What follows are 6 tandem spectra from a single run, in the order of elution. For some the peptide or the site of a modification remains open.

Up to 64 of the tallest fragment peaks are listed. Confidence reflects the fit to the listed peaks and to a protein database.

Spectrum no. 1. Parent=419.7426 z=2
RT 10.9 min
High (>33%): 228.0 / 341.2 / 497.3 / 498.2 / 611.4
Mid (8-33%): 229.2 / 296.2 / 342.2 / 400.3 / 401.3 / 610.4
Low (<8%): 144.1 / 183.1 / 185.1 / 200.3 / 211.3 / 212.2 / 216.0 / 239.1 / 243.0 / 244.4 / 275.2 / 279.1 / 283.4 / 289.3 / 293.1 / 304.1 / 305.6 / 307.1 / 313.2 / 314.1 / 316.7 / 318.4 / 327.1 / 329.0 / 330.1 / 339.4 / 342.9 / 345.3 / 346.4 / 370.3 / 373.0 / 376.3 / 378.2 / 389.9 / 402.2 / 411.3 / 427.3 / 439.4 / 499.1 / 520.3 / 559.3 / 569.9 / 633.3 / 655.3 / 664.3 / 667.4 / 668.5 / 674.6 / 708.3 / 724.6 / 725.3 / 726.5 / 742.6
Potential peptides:
1) IN(deam)IPPQR (0.90)
2) INIPPQ(deam)R (0.05)
Monoisotopic mass: 837.4709 Da; Observed mass: 837.471 Da; Order not shown by the fragments: I1-N2, P5-Q6
Fragment annotation, assuming the first: 497.3 is y4 | 610.4 is y5 | 400.3 is y3 | 342.2 is b3 | 664.3 is b6 | 212.2 is b2-NH3

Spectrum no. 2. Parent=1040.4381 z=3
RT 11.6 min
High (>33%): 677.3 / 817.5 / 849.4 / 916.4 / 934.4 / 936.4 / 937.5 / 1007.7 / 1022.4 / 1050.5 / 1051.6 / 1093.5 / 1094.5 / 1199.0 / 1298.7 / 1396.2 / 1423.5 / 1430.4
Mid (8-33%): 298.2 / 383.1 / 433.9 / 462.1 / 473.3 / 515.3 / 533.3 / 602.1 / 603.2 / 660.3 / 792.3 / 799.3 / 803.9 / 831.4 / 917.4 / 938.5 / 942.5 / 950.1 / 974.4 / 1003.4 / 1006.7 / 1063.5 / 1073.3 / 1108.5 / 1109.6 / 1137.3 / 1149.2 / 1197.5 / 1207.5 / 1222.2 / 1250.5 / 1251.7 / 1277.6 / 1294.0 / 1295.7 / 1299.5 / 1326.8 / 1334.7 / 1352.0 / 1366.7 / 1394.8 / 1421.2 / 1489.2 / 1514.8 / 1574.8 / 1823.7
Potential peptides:
1) AGW(ox)SDSSQVSSPERDSETFNSGDSGVGDSR (0.70)
2) another sequence or form (0.30)
Observed mass: 3118.292 Da
Fragment annotation: 677.3 is y7 | 849.4 is y9 | 1298.7 is y13 | 1093.5 is y21++ | 934.4 is b9 | 1050.5 is y11 | 1051.6 is y11 isotope | 936.4 is y10 | 916.4 is b9-H2O | 1352.0 is y26++ | 1108.5 is b11 | 1222.2 is b23++ | 1299.5 is y13 isotope | 1197.5 is y12 | 1006.7 is y19++ | 1109.6 is b11 isotope | 1250.5 is y24++ | 533.3 is y5 | 1514.8 is y15 | 1334.7 is b26-H2O++ or b13 | 515.3 is b5-H2O or y5-H2O | 831.4 is y9-H2O | 1003.4 is b10-H2O | 660.3 is y7-NH3 | 792.3 is y8 | 1294.0 is b25++ or y25++

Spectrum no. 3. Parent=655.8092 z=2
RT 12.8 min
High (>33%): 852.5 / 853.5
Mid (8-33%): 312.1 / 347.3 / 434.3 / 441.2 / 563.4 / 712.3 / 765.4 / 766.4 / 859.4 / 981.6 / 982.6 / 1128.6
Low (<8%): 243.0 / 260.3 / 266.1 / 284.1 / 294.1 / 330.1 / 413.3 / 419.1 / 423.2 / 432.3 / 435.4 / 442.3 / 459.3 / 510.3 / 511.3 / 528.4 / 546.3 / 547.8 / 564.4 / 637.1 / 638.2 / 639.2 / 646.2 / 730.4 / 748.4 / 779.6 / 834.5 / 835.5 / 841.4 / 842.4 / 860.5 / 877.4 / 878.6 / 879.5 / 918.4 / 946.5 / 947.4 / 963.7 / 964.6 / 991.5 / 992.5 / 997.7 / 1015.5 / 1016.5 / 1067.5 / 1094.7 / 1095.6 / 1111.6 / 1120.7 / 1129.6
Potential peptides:
1) ESLESW(ox)ESSLK (0.90)
Monoisotopic mass: 1309.6038 Da; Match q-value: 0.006; Protein match: Caprin-2 (Caprin2, A0A0S1LIA8); Protein positions: 334-344; Observed mass: 1309.604 Da; Order not shown by the fragments: E1-S2, L10-K11
Fragment annotation: 852.5 is y7 | 853.5 is y7 isotope | 563.4 is y5 | 434.3 is y4 | 765.4 is y6 | 981.6 is y8 | 441.2 is b4-H2O | 347.3 is y3 | 312.1 is b3-H2O | 859.4 is b7-H2O | 766.4 is y6 isotope | 982.6 is y8 isotope | 564.4 is y5 isotope | 459.3 is b4 | 946.5 is b8-H2O | 435.4 is y4 isotope | 330.1 is b3 | 834.5 is y7-H2O | 1094.7 is y9 | 860.5 is b7-H2O isotope | 547.8 is y9++ | 877.4 is b7 | 260.3 is y2 | 947.4 is b8-H2O isotope | 730.4 is b6-H2O

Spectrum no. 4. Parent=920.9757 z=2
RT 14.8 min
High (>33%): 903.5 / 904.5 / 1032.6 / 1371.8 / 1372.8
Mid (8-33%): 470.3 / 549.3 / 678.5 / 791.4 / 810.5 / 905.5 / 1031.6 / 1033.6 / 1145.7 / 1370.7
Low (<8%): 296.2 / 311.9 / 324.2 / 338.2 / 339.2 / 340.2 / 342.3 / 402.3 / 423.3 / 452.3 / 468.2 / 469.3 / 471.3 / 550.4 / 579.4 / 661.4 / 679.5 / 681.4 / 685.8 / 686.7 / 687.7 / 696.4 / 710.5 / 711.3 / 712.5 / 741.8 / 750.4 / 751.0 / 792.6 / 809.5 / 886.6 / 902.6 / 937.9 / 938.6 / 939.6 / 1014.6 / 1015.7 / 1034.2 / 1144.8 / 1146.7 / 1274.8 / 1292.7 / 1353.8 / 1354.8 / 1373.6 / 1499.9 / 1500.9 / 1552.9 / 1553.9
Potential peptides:
1) ELVQPEIQ(deam)PQEFLNR (0.65)
2) ELVQPEIQPQ(deam)EFLNR (0.35)
Protein match: Caprin family member 2 (Caprin2, A0ABK0M449); Protein positions: 363-377; Observed mass: 1839.937 Da
Fragment annotation, assuming the first: 1371.8 is y11 | 903.5 is y7 | 1372.8 is y11 isotope | 1032.6 is y8 | 1033.6 is y8 isotope | 678.5 is y5 | 470.3 is b4 | 1145.7 is y9 | 549.3 is y4 or b5-H2O | 938.6 is b8 | 809.5 is b7 | 696.4 is b6 | 1500.9 is y12 isotope | 1499.9 is y12 | 1014.6 is y8-H2O | 939.6 is b8 isotope | 686.7 is y11++ | 342.3 is b3 | 1292.7 is b11 | 402.3 is y3 | 750.4 is y12++ | 1353.8 is y11-H2O | 1552.9 is b13 | 661.4 is y5-NH3 | 886.6 is y7-NH3 | 1553.9 is b13 isotope

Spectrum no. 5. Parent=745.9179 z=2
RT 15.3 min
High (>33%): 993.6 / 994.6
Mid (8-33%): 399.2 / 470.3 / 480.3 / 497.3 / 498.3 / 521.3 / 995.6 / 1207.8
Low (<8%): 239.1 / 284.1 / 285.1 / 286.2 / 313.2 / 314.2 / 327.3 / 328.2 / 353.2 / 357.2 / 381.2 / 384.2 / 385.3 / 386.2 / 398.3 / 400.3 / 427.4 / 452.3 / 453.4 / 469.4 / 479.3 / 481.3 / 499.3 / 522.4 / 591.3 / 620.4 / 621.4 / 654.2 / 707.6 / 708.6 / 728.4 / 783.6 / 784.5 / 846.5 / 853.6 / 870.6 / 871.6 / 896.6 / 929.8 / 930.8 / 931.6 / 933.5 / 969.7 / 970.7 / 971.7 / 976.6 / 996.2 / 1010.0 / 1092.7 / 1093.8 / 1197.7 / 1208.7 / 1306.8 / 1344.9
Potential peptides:
1) LAVN(deam)VPLYVNLM(ox)K (0.95)
Monoisotopic mass: 1489.8214 Da; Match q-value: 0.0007; Observed mass: 1489.821 Da; Order not shown by the fragments: L1-V3, P6-L7, N10-L11, M12-K13
Fragment annotation: 993.6 is y8 | 498.3 is b5 | 497.3 is y8++ | 399.2 is b4 | 480.3 is b5-H2O | 470.3 is a5 | 521.3 is y4 | 1207.8 is y10 | 1208.7 is y10 isotope | 1092.7 is y9 | 620.4 is y5 | 381.2 is b4-H2O | 499.3 is b5 isotope | 871.6 is b8 | 970.7 is b9 | 783.6 is y6 | 971.7 is b9 isotope | 708.6 is b7 | 621.4 is y5 isotope | 400.3 is b4 isotope | 784.5 is y6 isotope | 853.6 is b8-H2O | 1197.7 is b11

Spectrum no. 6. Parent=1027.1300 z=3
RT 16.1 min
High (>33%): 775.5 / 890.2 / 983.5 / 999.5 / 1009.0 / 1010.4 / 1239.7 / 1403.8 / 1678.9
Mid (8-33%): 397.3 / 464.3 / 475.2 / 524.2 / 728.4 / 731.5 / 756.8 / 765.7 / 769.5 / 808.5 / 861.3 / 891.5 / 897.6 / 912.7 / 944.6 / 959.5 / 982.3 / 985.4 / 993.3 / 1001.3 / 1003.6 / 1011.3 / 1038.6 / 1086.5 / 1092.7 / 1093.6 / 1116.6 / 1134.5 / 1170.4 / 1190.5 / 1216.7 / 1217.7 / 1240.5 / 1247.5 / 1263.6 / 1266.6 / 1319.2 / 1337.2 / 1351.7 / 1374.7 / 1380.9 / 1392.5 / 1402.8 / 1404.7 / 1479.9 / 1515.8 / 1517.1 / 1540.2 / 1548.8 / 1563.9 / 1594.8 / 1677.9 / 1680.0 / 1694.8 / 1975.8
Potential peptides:
1) NESLSVEDQMEQSSLYFW(ox)DLLEGSEK (0.40)
2) another sequence or form (0.60)
Observed mass: 3078.368 Da
Fragment annotation: 1239.7 is y10 | 775.5 is y7 | 890.2 is y8 | 1116.6 is b10-NH3 | 1092.7 is y9 | 1402.8 is y11 or b24++ | 1515.8 is y12 | 1216.7 is y20-H2O++ | 1086.5 is b18-H2O++ | 1240.5 is y10 isotope | 1677.9 is b15

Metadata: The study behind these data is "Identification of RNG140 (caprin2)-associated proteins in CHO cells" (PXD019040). The analysed material came from Rattus norvegicus. Recorded for this sample: strain: CHO; material: cells; genotype: stable expression of RNG140-GFP; treatment: anti-GFP immunoprecipitation; extract: immunoprecipitate, in-gel trypsin digest. The peptides come from proteins digested with trypsin. MS used: LTQ Orbitrap Elite. Fragment masses are of low resolution, good to about 0.5 m/z.